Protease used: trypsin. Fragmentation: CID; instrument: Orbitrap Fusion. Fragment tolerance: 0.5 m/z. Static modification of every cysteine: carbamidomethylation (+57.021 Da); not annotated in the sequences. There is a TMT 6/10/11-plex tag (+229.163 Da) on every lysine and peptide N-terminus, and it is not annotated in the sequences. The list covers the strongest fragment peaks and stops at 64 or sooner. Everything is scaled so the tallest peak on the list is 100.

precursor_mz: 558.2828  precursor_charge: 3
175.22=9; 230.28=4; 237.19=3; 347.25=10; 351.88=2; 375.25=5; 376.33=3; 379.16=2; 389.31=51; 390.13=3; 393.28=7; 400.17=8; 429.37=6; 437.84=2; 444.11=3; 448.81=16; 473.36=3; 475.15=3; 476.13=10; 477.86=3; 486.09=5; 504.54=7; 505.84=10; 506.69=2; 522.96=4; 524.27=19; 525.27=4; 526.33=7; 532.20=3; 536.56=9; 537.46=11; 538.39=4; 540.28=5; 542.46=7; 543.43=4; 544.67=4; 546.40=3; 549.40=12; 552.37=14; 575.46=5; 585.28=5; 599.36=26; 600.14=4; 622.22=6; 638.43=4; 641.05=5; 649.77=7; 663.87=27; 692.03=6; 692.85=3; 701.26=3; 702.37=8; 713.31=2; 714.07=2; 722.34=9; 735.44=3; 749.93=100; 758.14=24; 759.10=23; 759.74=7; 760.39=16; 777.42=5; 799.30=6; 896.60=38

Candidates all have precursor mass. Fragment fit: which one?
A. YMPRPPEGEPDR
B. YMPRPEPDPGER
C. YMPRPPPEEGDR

Choose C, YMPRPPPEEGDR. Count of matched b and y ions: 18 for A, 14 for B and 22 for C.

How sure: very strong
Peak annotations:
175.22  y1
347.25  y3
476.13  y4
702.37  y6
400.17  y7++
896.60  y8
448.81  y8++
575.46  y10++
641.05  y11++
393.28  b1
524.27  b2
777.42  b4
389.31  b4++
599.36  b8++
663.87  b9++
749.93  b11++
760.39  b4-NH3
552.37  prec-H2O+++
525.27  b2 M+1